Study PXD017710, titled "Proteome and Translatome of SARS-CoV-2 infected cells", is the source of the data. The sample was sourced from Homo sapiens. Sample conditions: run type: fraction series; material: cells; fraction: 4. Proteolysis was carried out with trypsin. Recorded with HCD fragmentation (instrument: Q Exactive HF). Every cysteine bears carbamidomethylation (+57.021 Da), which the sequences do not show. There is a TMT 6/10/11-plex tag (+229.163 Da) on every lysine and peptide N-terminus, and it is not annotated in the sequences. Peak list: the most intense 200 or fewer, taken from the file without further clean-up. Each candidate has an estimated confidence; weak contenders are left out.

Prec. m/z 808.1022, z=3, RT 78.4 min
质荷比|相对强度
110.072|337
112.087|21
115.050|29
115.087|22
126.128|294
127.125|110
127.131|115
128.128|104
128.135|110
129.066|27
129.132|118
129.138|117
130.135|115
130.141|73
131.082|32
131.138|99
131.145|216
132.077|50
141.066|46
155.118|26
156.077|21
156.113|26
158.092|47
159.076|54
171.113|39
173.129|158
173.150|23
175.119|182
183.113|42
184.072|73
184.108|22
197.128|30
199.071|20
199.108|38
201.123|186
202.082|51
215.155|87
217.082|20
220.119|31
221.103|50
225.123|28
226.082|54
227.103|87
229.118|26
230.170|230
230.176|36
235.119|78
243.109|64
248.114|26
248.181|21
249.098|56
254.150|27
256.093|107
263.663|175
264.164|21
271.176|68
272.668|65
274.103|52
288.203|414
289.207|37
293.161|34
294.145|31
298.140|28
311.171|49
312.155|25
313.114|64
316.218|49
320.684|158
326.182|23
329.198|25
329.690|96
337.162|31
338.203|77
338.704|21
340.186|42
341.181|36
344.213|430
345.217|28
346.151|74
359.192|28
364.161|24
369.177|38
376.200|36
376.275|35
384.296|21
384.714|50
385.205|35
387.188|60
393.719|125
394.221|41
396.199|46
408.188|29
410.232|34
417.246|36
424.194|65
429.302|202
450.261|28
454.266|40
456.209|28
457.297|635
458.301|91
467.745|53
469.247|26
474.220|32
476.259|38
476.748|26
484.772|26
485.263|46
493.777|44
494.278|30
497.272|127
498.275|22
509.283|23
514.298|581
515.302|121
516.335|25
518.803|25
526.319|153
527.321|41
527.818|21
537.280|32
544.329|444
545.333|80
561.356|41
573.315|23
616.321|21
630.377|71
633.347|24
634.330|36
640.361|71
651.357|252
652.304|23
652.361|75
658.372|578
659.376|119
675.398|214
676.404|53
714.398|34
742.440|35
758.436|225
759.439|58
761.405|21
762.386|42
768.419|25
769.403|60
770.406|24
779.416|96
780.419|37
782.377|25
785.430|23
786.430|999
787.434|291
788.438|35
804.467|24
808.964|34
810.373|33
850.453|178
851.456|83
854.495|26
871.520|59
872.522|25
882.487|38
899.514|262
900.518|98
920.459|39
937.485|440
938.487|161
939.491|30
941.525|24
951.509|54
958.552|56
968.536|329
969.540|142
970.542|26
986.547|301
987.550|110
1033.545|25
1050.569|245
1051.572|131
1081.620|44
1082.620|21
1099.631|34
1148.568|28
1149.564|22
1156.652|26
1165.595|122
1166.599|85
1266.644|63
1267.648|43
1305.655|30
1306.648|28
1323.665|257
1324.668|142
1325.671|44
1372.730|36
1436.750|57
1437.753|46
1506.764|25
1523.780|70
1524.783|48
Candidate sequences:
  NISNQLSIGTDISAQHPELR, almost certain, 99%
Error: +1.4 ppm
Intensity explained: 81%
Cleavages seen: 19 of 19
Source protein: Secernin-2 (SCRN2, Q96FV2)
Residues: 190-209
Species: Homo sapiens
Order not fixed by the main ion series: none
Assigned peaks:
m/z 786.430: b5
m/z 457.297: b2
m/z 514.298: y4
m/z 658.372: b4
m/z 544.329: b3
m/z 937.485: y8
m/z 344.213: b1
m/z 288.203: y2
m/z 110.072: immonium H
m/z 968.536: b7-H2O
m/z 986.547: b7
m/z 126.128: reporter ion
m/z 787.434: b5 iso1
m/z 899.514: b6
m/z 1323.665: y12
m/z 651.357: y5
m/z 1050.569: y9
m/z 230.170: intact tag
m/z 758.436: a5
m/z 131.145: reporter ion
m/z 429.302: a2
m/z 201.123: internal-IS
m/z 175.119: y1
m/z 850.453: y7
m/z 938.487: y8 iso1
m/z 173.129: internal-IS-CO
m/z 526.319: b3-H2O
m/z 969.540: b7-H2O iso1
m/z 1324.668: y12 iso1
m/z 1051.572: y9 iso1
m/z 497.272: y4-NH3
m/z 1165.595: y10
m/z 515.302: y4 iso1
m/z 659.376: b4 iso1
m/z 129.132: reporter ion
m/z 129.138: reporter ion
m/z 127.131: reporter ion
m/z 130.135: reporter ion
m/z 128.135: reporter ion
m/z 987.550: b7 iso1
m/z 127.125: reporter ion
m/z 256.093: internal-GTD-H2O
m/z 128.128: reporter ion
m/z 131.138: reporter ion
m/z 900.518: b6 iso1
m/z 779.416: y6
m/z 458.301: b2 iso1
m/z 227.103: internal-PE
m/z 1166.599: y10 iso1
m/z 851.456: y7 iso1
m/z 545.333: b3 iso1
m/z 235.119: internal-HP
m/z 652.361: y5 iso1
m/z 346.151: internal-HPE-H2O
m/z 184.072: internal-SN-H2O
m/z 130.141: reporter ion
m/z 640.361: b4-H2O
m/z 630.377: a4
m/z 1523.780: y14
m/z 271.176: y2-NH3
m/z 424.194: internal-SAQH
m/z 243.109: internal-NQ
m/z 1266.644: y11
m/z 387.188: internal-IGTD
m/z 769.403: b5-NH3
m/z 871.520: a6
m/z 759.439: a5 iso1
m/z 1436.750: y13
m/z 958.552: a7
m/z 159.076: internal-GT
m/z 274.103: internal-GTD
m/z 202.082: internal-SN
m/z 316.218: a1
m/z 1524.783: y14 iso1
m/z 158.092: y1-NH3
m/z 141.066: internal-GT-H2O
m/z 1437.753: y13 iso1
m/z 1081.620: b8-H2O
m/z 1325.671: y12 iso2
m/z 1267.648: y11 iso1
m/z 183.113: internal-IS-H2O
m/z 340.186: internal-PEL
m/z 527.321: b3-H2O iso1
m/z 920.459: y8-NH3
m/z 171.113: internal-IG
m/z 199.108: internal-PE-CO
m/z 882.487: b6-NH3
m/z 780.419: y6 iso1
m/z 289.207: y2 iso1
m/z 634.330: y5-NH3
m/z 1372.730: b11
m/z 417.246: y3
m/z 788.438: b5 iso2
m/z 1099.631: b8
m/z 131.082: internal-GT-CO
m/z 337.162: internal-AQH
m/z 1305.655: y12-H2O
m/z 939.491: y8 iso2
m/z 345.217: b1 iso1
m/z 1306.648: y12-H2O iso1
m/z 1148.568: y10-NH3
m/z 359.192: internal-SIGT
m/z 1156.652: b9
m/z 229.118: internal-DI
m/z 469.247: y8++
m/z 970.542: b7-H2O iso2
m/z 516.335: a3
m/z 1506.764: y14-NH3
m/z 768.419: b5-H2O
m/z 872.522: a6 iso1
m/z 1033.545: y9-NH3
m/z 364.161: internal-HPE
m/z 770.406: b5-NH3 iso1
m/z 633.347: y5-H2O
m/z 326.182: y5++
m/z 498.275: y4-NH3 iso1
m/z 1149.564: y10-NH3 iso1
m/z 761.405: y6-H2O
m/z 1082.620: b8-H2O iso1
m/z 112.087: immonium R-NH3
m/z 199.071: internal-TD-H2O
m/z 217.082: internal-TD